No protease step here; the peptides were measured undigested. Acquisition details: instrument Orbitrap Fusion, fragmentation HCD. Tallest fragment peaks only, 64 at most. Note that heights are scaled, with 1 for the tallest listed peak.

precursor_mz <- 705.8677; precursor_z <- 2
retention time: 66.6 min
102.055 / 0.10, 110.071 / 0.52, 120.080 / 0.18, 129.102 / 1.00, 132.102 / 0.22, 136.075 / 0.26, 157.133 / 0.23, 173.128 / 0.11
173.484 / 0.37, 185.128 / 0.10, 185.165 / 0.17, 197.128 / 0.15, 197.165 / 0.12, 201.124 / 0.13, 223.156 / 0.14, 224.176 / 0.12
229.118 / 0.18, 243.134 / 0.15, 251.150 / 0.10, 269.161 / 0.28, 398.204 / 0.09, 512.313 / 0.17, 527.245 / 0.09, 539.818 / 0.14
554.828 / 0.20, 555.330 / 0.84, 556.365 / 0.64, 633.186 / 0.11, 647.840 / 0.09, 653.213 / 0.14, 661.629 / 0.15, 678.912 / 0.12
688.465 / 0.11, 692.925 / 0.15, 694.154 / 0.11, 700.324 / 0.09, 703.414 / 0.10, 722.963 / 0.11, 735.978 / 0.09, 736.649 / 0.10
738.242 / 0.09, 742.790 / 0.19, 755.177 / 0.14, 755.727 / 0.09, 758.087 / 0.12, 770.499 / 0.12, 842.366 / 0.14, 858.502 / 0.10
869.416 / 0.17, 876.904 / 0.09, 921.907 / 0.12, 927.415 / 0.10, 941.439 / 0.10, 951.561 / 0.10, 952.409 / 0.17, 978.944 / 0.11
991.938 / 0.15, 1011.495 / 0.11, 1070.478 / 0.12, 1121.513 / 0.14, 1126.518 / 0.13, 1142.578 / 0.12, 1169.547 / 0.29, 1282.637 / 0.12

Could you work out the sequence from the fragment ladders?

Precursor at m/z 705.8677 and 2+, hence neutral mass 1409.721 Da.

y series from the C-terminal end, starting value H2O + H+ (19.018):
y1 132.102: +113.084 = L/I
y2 269.161: +137.059 = H
y3 398.204: +129.043 = E
y4 527.245: +129.041 = E
y6 842.366: +315.121 = a gap that fits E + W (order open)
y7 941.439: +99.073 = V
y8 1070.478: +129.039 = E
y9 1169.547: +99.069 = V
y10 1282.637: +113.090 = L/I
Subtracting the last y ion from MH+: 128.09 = K

That gives KLVEV<315.121>EEHL; these steps do not settle the rest. I and L are not distinguished.

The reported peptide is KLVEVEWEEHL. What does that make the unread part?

315.121 = EW (calculated 315.122)
The peptide's calculated mass is 1409.719 Da.

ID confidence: 0.99
Peak identities:
110.071,imm H
1169.547,y9
269.161,y2
132.102,y1
842.366,y6
1070.478,y8
224.176,b2-18
1282.637,y10
1142.578,b9
941.439,y7
251.150,y2-18
102.055,imm E
398.204,y3
527.245,y4